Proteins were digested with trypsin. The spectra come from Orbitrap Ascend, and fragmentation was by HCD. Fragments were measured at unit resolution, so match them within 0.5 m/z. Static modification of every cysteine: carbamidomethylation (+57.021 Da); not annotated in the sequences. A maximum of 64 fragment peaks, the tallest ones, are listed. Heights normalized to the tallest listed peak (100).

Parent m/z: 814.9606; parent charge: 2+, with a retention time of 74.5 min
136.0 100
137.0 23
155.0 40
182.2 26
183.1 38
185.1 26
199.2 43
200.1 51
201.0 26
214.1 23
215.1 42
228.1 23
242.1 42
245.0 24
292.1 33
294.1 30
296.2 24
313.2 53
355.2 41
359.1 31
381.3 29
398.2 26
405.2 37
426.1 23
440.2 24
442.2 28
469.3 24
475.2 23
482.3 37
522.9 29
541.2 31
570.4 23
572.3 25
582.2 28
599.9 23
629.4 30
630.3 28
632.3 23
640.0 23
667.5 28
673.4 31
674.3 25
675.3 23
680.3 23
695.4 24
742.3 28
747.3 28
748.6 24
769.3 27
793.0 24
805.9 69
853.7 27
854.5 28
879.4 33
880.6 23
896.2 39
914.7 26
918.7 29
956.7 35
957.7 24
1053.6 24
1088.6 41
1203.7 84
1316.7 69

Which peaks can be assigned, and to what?
1203.7 (y10) | 805.9 (precursor-18^2) | 1316.7 (y11) | 313.2 (b3) | 200.1 (b2) | 1088.6 (y9) | 155.0 (y1) | 183.1 (b2-17) | 482.3 (y4) | 541.2 (b5) | 629.4 (y5) | 381.3 (y3) | 769.3 (b7-17) | 182.2 (b2-18) | 398.2 (a4) | 296.2 (b3-17) | 426.1 (b4)

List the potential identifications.
QALIDMNTLFTLLK(+8) (prob. 99%)